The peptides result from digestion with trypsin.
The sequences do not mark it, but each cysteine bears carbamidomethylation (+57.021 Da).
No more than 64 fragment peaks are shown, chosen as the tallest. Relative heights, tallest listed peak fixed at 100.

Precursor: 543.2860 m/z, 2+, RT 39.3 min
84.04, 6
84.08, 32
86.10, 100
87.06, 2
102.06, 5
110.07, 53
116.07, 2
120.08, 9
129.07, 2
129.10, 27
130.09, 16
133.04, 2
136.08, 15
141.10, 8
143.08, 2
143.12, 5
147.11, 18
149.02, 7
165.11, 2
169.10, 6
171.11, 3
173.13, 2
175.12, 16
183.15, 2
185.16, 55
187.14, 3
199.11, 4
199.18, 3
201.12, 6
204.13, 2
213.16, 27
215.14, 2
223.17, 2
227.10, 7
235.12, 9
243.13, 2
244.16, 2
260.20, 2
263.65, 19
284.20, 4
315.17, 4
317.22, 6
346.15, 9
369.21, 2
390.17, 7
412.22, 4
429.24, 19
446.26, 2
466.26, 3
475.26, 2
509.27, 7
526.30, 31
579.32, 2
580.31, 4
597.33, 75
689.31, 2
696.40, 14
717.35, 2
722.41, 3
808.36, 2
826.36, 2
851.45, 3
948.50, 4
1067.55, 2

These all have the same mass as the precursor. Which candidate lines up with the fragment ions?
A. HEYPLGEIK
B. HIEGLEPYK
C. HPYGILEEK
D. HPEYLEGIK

The answer is D, HPEYLEGIK.

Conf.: 0.99
Annotation:
147.11	y1+
260.20	y2+
317.22	y3+
446.26	y4+
722.41	y6+
851.45	y7+
948.50	y8+
235.12	b2+
826.36	b7+
129.10	y1-H2O+
130.09	y1-NH3+
346.15	b3-H2O+
808.36	b7-H2O+
390.17	internal PEY
689.31	internal PEYLEG
84.04	immonium E-H2O
84.08	immonium K-NH3
86.10	immonium L/I
102.06	immonium E
110.07	immonium H
136.08	immonium Y